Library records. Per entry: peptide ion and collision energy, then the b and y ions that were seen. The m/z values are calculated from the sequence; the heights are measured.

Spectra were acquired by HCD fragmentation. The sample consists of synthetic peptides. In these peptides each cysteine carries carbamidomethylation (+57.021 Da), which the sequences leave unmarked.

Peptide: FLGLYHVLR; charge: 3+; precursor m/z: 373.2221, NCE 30
175.119 (30) [y1]
261.160 (6) [b2]
262.669 (83) [y4(2+)]
288.203 (24) [y2]
318.181 (3) [b3]
344.200 (59) [y5(2+)]
387.271 (71) [y3]
400.742 (12) [y6(2+)]
429.253 (49) [y7(2+)]
485.795 (13) [y8(2+)]
524.330 (100) [y4]
687.394 (77) [y5]
800.478 (6) [y6]
857.499 (19) [y7]

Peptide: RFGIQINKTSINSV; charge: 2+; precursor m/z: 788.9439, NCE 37
118.086 (4) [y1]
205.118 (19) [y2]
304.177 (4) [b2]
319.161 (9) [y3]
361.198 (8) [b3]
474.282 (37) [b4]
479.285 (8) [b8(2+)]
529.809 (26) [b9(2+)]
573.325 (22) [b10(2+)]
602.341 (73) [b5]
629.867 (8) [b11(2+)]
686.888 (5) [b12(2+)]
715.425 (60) [b6]
829.468 (100) [b7]
957.563 (41) [b8]
1058.611 (10) [b9]
1145.643 (14) [b10]
1258.727 (5) [b11]

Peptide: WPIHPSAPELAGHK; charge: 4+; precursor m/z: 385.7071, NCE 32
147.113 (9) [y1]
171.100 (2) [y3(2+)]
206.619 (10) [y4(2+)]
263.161 (8) [y5(2+)]
284.139 (18) [b2]
284.172 (25) [y2]
341.193 (45) [y3]
359.687 (5) [b6(2+)]
376.208 (22) [y7(2+)]
395.206 (15) [b7(2+)]
397.223 (7) [b3]
411.727 (1) [y8(2+)]
412.230 (100) [y4]
443.732 (2) [b8(2+)]
455.243 (2) [y9(2+)]
503.769 (4) [y10(2+)]
508.253 (6) [b9(2+)]
525.314 (43) [y5]
534.282 (9) [b4]
572.299 (2) [y11(2+)]
631.335 (3) [b5]
654.357 (12) [y6]
751.410 (20) [y7]
789.404 (18) [b7]
822.447 (4) [y8]
909.479 (6) [y9]
1006.532 (3) [y10]
1015.500 (4) [b9]

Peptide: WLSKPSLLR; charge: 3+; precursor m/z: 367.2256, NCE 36
175.119 (25) [y1]
288.203 (13) [y2]
293.190 (9) [y5(2+)]
401.287 (9) [y3]
488.319 (31) [y4]
585.372 (100) [y5]
713.467 (5) [y6]
800.499 (7) [y7]